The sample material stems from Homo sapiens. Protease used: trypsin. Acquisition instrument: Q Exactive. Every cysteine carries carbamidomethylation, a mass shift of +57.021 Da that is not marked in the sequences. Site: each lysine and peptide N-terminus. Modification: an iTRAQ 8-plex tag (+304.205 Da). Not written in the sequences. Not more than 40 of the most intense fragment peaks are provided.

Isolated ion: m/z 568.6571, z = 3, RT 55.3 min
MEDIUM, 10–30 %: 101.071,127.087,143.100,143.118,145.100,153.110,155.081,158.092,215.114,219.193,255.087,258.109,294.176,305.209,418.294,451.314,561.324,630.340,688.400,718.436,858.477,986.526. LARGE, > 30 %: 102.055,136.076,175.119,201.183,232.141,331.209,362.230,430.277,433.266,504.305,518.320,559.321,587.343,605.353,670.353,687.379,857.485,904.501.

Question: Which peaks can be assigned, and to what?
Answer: y1 at 175.119; y2 at 232.141; y3 at 331.209; y4 at 430.277; y5 at 559.321; y6 at 687.379; y8 at 857.485; y9 at 986.526; b1 at 433.266; b2 at 504.305; b3 at 605.353; b4 at 718.436; b6 at 904.501; y1-NH3 at 158.092; y2-NH3 at 215.114; y6-NH3 at 670.353; b3-H2O at 587.343; int(QE) at 258.109; immonium Q at 101.071; immonium E at 102.055

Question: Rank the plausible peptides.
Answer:
1. QATLEGLQEVVGR [almost certain]

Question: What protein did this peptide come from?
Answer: EMILIN-1 (EMILIN1, Q9Y6C2), residues 529 to 541.

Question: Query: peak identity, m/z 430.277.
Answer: The peak at m/z 430.277 is the ion y4, which here means the last 4 residues (VVGR), charge 1+.

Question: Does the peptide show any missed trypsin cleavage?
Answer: Missed cleavages: none.